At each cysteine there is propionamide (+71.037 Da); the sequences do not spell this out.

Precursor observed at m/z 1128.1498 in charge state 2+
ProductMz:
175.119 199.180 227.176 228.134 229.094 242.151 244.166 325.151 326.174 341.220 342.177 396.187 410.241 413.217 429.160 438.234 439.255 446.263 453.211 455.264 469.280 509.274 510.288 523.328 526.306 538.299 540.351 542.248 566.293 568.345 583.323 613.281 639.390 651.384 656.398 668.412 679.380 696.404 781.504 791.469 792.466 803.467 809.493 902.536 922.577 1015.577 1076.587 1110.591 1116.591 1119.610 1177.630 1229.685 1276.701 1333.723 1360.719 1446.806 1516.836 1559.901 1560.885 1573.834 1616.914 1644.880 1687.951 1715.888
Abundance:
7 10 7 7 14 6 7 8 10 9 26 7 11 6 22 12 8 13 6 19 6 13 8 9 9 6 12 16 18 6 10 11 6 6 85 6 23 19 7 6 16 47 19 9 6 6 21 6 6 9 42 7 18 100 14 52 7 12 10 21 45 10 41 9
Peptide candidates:
1. LINGGIAGLIGVTCVFPIDLAK (firm, 99%)
PTMs: only the fixed ones
Elemental formula: C104H175N25O28S
Theoretical neutral mass: 2254.2759 Da
Mass error: +4.0 ppm
Explained intensity: 71%
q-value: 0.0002
From protein: Mitochondrial glutamate carrier 1 (SLC25A22, Q9H936)
Protein positions: 12-33
Species: Homo sapiens
Neutral mass: 2254.285 Da
Order not shown by the fragments: P17-I18, D19-K22
Ions assigned: 446.263 y4 | 656.398 y6 | 803.467 y7 | 902.536 y8 | 1076.587 y9 | 1177.630 y10 | 1276.701 y11 | 1333.723 y12 | 1446.806 y13 | 1559.901 y14 | 1616.914 y15 | 1687.951 y16 | 227.176 b2 | 341.220 b3 | 455.264 b5 | 568.345 b6 | 639.390 b7 | 696.404 b8 | 809.493 b9 | 922.577 b10 | 438.234 b5-NH3 | 679.380 b8-NH3 | 791.469 b9-H2O | 792.466 b9-NH3 | 199.180 a2 | 540.351 a6 | 668.412 a8 | 228.134 internal IN | 229.094 internal NGG | 242.151 internal GIA | 326.174 internal PID | 342.177 internal INGG | 439.255 internal PIDL

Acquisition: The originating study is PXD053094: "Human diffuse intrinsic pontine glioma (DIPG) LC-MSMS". The specimen is from Homo sapiens. Digestion was done with trypsin. Instrument used: Q Exactive HF. Fragmentation used: HCD.